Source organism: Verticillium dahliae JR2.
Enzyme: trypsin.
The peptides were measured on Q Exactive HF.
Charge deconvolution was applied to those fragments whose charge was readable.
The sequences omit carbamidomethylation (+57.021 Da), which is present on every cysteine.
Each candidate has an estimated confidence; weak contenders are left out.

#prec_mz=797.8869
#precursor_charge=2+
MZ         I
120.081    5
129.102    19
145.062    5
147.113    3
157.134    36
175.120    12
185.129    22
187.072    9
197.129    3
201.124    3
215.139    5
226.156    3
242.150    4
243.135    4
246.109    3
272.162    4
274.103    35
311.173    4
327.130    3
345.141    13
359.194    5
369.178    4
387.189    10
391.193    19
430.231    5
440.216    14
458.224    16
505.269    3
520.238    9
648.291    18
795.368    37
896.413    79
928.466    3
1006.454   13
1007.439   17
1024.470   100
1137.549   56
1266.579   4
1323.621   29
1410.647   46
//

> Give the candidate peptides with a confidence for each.
1. ALSGEIQTFQESER, 0.99

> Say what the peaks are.
175.120 y1; 391.193 y3; 520.238 y4; 648.291 y5; 795.368 y6; 896.413 y7; 1024.470 y8; 1137.549 y9; 1266.579 y10; 1323.621 y11; 1410.647 y12; 185.129 b2; 272.162 b3; 458.224 b5; 1006.454 y8-H2O; 1007.439 y8-NH3; 311.173 b4-H2O; 440.216 b5-H2O; 157.134 a2; 430.231 a5; 145.062 SG internal; 187.072 GE internal; 201.124 LS internal; 215.139 EI-CO internal; 242.150 IQ internal; 243.135 EI internal; 274.103 SGE internal; 327.130 QES-H2O internal; 345.141 QES internal; 387.189 LSGE internal; 120.081 imm. F